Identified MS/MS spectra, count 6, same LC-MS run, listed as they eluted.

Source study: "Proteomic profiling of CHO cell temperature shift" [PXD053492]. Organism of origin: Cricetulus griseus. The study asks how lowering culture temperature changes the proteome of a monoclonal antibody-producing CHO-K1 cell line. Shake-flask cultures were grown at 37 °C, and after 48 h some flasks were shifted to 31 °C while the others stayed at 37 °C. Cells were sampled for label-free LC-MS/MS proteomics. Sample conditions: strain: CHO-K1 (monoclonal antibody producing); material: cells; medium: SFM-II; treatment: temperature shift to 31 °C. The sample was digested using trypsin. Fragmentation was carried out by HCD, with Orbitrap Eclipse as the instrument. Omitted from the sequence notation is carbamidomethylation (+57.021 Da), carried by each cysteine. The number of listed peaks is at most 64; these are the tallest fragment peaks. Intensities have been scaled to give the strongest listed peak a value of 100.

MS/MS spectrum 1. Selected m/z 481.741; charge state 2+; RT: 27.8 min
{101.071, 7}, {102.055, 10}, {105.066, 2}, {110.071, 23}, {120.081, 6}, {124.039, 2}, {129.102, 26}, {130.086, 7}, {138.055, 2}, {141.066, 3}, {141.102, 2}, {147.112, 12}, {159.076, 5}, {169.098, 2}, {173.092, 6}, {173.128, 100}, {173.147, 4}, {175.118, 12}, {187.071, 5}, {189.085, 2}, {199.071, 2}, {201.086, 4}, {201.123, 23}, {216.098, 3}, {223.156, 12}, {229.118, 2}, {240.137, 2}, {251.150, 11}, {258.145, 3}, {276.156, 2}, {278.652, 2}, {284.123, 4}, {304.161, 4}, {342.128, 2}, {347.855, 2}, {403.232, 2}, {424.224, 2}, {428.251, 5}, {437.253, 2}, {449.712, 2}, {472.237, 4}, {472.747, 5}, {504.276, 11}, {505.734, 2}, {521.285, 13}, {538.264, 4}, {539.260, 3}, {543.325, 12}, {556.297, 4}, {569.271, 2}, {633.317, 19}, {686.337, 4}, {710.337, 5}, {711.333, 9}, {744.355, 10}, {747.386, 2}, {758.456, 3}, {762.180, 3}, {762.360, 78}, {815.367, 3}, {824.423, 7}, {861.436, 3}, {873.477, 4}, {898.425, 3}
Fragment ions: 175.118 = y1, 304.161 = y2, 403.232 = y3, 504.276 = y4, 633.317 = y5, 762.360 = y6, 861.436 = y7, 201.123 = b2, 744.355 = y6-H2O, 173.128 = a2, 229.118 = internal VE, 102.055 = immonium E
Likeliest peptide: TVEETVER
Confidence: very high, 99%

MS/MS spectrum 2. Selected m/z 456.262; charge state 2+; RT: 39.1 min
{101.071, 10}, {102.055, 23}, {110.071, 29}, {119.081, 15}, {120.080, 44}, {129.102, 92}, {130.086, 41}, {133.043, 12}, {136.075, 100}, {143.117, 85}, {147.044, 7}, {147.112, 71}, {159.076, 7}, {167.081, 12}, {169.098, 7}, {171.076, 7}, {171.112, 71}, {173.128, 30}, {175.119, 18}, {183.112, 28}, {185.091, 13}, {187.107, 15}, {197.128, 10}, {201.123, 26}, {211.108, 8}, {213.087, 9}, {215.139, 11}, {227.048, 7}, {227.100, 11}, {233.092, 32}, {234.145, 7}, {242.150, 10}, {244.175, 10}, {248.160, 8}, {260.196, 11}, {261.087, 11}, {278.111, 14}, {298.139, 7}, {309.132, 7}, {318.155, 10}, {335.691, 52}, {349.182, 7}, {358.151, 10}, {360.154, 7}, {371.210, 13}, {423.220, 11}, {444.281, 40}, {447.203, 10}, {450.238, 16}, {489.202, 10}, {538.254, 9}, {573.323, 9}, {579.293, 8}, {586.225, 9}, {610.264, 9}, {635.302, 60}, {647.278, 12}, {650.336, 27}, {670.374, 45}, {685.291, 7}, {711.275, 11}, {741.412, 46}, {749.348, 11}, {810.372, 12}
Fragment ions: 147.112 = y1, 234.145 = y2, 444.281 = y4, 573.323 = y5, 670.374 = y6, 335.691 = y6^2, 741.412 = y7, 371.210 = y7^2, 171.112 = b2, 242.150 = b3, 129.102 = y1-H2O, 130.086 = y1-NH3, 450.238 = b5-H2O, 143.117 = a2, 298.139 = internal APE, 102.055 = immonium E
Likeliest peptide: AVAPEPLSK
Confidence: very high, 99%

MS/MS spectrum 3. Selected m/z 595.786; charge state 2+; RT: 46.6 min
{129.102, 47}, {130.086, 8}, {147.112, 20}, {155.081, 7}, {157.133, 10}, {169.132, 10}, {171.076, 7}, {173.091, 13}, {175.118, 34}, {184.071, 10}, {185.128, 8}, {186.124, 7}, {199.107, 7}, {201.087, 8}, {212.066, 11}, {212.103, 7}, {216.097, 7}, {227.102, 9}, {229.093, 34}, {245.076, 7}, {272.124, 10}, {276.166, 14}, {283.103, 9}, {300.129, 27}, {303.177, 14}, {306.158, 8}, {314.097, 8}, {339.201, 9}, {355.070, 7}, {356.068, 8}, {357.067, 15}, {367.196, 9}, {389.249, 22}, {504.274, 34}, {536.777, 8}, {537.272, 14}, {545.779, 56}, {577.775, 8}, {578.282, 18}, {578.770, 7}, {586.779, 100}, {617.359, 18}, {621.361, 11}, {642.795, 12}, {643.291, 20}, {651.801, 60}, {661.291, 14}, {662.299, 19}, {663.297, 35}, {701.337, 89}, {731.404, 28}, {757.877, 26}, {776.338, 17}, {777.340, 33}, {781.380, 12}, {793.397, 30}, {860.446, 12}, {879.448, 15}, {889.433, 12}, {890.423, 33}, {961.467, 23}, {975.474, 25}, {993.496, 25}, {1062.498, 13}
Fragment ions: 175.118 = y1, 276.166 = y2, 389.249 = y3, 504.274 = y4, 617.359 = y5, 731.404 = y6, 860.446 = y7, 975.474 = y8, 1062.498 = y9, 216.097 = b2, 314.097 = b3-NH3, 586.779 = prec-H2O^2
Likeliest peptide: QSDENLDLTR
Confidence: very high, 99%

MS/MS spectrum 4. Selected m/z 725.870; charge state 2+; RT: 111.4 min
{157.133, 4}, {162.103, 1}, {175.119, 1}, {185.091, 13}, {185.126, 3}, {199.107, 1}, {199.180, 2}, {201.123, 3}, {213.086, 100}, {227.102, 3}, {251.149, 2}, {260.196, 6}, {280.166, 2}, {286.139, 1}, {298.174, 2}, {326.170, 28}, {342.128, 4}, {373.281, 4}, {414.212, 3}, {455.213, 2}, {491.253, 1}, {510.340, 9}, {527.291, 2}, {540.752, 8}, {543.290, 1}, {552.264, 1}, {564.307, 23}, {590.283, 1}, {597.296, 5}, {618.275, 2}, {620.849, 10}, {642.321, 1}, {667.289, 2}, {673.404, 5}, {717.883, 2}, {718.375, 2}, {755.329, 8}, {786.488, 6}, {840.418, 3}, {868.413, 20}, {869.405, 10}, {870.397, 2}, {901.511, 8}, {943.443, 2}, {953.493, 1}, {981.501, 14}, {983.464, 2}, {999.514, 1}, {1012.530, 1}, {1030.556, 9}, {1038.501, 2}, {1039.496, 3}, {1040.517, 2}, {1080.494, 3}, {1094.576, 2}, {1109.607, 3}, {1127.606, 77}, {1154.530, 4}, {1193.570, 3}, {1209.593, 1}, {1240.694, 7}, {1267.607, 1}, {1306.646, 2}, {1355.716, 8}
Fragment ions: 175.119 = y1, 564.307 = y4, 868.413 = y7, 981.501 = y8, 491.253 = y8^2, 1038.501 = y9, 185.126 = b2, 869.405 = b9-H2O, 157.133 = a2
Likeliest peptide: ALLDGIGSCLFER
Confidence: very high, 99%

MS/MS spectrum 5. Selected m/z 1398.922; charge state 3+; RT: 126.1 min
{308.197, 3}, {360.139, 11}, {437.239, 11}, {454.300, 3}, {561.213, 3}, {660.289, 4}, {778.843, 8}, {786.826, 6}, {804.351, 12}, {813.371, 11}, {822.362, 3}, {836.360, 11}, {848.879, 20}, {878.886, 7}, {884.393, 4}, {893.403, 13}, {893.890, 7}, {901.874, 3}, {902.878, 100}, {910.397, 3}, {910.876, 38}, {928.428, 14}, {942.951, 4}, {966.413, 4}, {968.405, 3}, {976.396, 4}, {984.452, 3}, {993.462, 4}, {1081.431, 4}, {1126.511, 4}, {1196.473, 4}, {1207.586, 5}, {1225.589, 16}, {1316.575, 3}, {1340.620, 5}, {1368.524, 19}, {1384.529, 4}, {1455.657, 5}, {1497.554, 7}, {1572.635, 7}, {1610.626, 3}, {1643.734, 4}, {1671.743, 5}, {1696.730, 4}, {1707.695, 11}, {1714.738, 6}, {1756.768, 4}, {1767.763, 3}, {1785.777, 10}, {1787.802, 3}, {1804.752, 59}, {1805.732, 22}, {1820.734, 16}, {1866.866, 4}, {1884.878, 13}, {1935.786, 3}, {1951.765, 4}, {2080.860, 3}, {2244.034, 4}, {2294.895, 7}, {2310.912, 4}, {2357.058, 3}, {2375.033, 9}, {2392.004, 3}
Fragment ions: 966.413 = y8, 1081.431 = y9, 1196.473 = y10, 1368.524 = y12, 1497.554 = y13, 1610.626 = y14, 1707.695 = y15, 1804.752 = y16, 902.878 = y16^2, 1951.765 = y17, 976.396 = y17^2, 2080.860 = y18, 2310.912 = y20, 454.300 = b5, 928.428 = b9, 1126.511 = b11, 1225.589 = b12, 1340.620 = b13, 1455.657 = b14, 1643.734 = b16, 1714.738 = b17, 1785.777 = b18, 1884.878 = b19, 2244.034 = b22, 893.890 = y16-H2O^2, 2392.004 = y21-H2O, 910.397 = b9-H2O, 1207.586 = b12-H2O, 1696.730 = b17-H2O, 1767.763 = b18-H2O, 1866.866 = b19-H2O, 308.197 = internal PPL, 360.139 = internal TEE, 437.239 = internal PPLE
Likeliest peptide: LGLGIDEDDPTVDDTSAAVTEEM[Oxidation]PPLEGDDDTSRMEEVD
Confidence: very high, 99%

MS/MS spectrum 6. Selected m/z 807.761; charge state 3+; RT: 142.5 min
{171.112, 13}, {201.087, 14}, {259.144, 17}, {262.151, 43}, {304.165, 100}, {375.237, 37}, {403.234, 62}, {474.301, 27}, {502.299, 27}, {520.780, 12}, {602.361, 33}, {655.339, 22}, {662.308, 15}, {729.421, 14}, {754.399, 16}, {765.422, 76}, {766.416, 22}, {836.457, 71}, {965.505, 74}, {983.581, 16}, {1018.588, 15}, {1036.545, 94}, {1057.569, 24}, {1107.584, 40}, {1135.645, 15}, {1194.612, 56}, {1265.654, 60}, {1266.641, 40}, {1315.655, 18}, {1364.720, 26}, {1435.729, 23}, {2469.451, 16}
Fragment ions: 262.151 = y2, 375.237 = y3, 474.301 = y4, 602.361 = y5, 765.422 = y6, 836.457 = y7, 965.505 = y8, 1036.545 = y9, 1107.584 = y10, 1194.612 = y11, 1265.654 = y12, 1364.720 = y13, 1435.729 = y14, 304.165 = b3, 403.234 = b4, 502.299 = b5, 729.421 = b8, 1057.569 = b11, 171.112 = internal AV, 201.087 = internal AE
Likeliest peptide: GVFVVGAVEQAVASAAEAYQVLSR
Confidence: very high, 99%